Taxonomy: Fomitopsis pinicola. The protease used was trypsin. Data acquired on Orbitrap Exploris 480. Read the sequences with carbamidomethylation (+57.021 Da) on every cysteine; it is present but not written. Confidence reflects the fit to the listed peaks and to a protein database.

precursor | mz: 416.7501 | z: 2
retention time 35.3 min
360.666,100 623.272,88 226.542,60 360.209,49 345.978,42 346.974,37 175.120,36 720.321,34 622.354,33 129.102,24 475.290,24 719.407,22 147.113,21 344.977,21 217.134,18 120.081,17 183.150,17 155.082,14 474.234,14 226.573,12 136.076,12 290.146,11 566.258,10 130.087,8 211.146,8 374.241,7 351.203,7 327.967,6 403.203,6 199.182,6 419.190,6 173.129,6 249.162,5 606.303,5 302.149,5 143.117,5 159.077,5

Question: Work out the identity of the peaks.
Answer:
120.081,Imm-F
129.102,y1-H2O
130.087,y1-NH3
147.113,y1
183.150,a2
211.146,b2
351.203,y7-H2O++
360.209,y7++
374.241,y4
474.234,internal PFTGA
475.290,y5
622.354,y6
719.407,y7

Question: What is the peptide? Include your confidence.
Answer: IPFTGAVK, confident

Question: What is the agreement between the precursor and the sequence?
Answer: A theoretical m/z of 416.7500 puts the error at +0.2 ppm.

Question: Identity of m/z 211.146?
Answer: What appears at m/z 211.146 is b2, namely the first 2 residues (IP), charge 1+.